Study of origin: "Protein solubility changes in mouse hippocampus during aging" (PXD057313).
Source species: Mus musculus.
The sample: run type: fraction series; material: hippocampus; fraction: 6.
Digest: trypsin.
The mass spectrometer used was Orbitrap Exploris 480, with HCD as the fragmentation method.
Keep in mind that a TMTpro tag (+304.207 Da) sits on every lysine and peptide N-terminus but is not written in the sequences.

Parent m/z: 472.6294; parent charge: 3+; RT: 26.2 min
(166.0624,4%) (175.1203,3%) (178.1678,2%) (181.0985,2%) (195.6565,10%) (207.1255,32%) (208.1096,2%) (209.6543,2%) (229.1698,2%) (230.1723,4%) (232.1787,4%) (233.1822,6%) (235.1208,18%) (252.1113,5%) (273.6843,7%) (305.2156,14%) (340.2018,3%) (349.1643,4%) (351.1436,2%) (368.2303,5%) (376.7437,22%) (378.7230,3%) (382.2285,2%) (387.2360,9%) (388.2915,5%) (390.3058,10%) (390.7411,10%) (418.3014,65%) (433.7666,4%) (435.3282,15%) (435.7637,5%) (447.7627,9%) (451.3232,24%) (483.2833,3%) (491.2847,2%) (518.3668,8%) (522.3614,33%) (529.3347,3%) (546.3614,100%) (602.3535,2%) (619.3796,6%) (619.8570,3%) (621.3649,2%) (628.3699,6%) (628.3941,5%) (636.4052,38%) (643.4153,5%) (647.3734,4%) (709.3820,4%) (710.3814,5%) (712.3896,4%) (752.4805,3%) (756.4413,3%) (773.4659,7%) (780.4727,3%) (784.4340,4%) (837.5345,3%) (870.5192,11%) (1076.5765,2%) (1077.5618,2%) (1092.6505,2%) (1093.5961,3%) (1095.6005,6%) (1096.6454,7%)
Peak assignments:
ion	m/z
y1	451.3232
y2	522.3614
y3	636.4052
y4	773.4659
y4++	387.2360
y5	870.5192
y5++	435.7637
b1	418.3014
b2	546.3614
b3	643.4153
b4	780.4727
b4++	390.7411
b5++	447.7627
b6++	483.2833
y3-NH3	619.3796
y4-NH3	756.4413
y4-NH3++	378.7230
y6-NH3++	491.2847
b2-NH3	529.3347
b4-NH3++	382.2285
a1	390.3058
a2	518.3668
a4	752.4805
int PH-CO	207.1255
int PH	235.1208
int HN	252.1113
int PHN	349.1643
whole tag	305.2156
Candidate sequences:
#1 IQPHNAK [almost certain]
PTMs: only the fixed ones
Elemental formula: C51[13C]14H108N14[15N]4O16
Backbone bonds with an ion: 6 of 6
Neutral mass: 1414.866 Da